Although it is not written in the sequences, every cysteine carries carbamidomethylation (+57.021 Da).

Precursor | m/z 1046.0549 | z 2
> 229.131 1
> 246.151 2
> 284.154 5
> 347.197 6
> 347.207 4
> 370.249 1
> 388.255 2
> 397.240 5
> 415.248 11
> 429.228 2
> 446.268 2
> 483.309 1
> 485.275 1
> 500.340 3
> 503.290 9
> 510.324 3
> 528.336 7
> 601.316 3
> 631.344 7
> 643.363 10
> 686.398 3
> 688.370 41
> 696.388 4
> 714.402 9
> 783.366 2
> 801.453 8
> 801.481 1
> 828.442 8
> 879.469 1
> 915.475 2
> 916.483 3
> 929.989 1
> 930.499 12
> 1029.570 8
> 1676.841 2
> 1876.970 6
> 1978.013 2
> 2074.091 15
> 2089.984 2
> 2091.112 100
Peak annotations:
229.131 → y(2)-NH3
246.151 → y(2)
284.154 → b(3)-H2O
347.207 → y(3)
397.240 → b(4)-H2O
415.248 → b(4)
446.268 → y(4)
485.275 → y(5)-H2O
500.340 → a(5)
503.290 → y(5)
510.324 → b(5)-H2O
528.336 → b(5)
631.344 → y(6)
643.363 → b(6)
688.370 → y(7)
696.388 → b(7)-H2O
714.402 → b(7)
801.453 → y(8)
828.442 → b(8)
915.475 → b(9)
916.483 → b(9) iso1
929.989 → y(18)-H2O++
930.499 → y(9)
1029.570 → y(10)
1676.841 → y(16)
1876.970 → y(18)
1978.013 → y(19)
Interpretation: ITSLLDANSFVEIGQGVTAR (99%)
Modifications: none
Chemical formula: C91H151N25O31
Calculated monoisotopic mass: 2090.1008 Da
Bonds covered: 17 of 19
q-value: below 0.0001
Precursor neutral mass: 2090.095 Da
Order not shown by the fragments: S3-L4, A19-R20

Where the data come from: For digestion, trypsin was used.